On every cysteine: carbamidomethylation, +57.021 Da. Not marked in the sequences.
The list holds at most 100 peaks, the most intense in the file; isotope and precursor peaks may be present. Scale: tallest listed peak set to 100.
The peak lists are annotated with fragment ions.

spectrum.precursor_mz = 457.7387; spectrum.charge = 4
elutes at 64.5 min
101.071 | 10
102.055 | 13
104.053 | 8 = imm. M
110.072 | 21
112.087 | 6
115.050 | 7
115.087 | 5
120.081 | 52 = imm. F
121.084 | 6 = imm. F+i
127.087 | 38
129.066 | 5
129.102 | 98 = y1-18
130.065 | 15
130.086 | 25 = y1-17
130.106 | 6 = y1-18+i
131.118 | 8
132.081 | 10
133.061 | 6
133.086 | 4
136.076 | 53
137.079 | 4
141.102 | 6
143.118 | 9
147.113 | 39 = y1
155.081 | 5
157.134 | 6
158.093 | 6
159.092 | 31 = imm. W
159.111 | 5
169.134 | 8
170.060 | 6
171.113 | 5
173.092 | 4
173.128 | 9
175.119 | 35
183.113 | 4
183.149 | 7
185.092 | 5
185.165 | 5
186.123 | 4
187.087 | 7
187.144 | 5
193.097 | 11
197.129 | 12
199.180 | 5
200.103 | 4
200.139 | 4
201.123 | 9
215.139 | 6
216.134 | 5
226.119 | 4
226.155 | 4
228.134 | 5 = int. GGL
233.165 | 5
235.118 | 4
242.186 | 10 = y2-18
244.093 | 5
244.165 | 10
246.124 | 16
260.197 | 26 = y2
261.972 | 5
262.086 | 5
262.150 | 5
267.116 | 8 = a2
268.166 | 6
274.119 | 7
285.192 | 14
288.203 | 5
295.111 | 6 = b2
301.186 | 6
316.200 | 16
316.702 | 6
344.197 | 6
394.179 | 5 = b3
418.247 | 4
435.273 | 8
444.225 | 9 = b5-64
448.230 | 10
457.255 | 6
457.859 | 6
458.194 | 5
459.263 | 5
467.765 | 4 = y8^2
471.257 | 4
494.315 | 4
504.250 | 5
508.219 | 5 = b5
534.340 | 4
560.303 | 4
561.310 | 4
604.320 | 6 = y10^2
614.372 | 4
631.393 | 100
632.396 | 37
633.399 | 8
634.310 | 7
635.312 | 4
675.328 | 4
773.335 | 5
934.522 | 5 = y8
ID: M[+15.9949]FVGGLSWDTSKKDLK
Reliability: 0.99
Modified residues: oxidation on M1
Molecular formula: C82H130N20O25S
Share of listed intensity explained: 31%
Protein: Heterogeneous nuclear ribonucleoprotein A/B (HNRNPAB, Q99729)
Protein's organism: Homo sapiens
Precursor neutral mass: 1826.926 Da
Stretches of unproven order: M1-F2, S7-W8, D9-D14

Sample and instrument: Organism of origin: Homo sapiens. Enzyme: trypsin. Precursor fragmentation: HCD.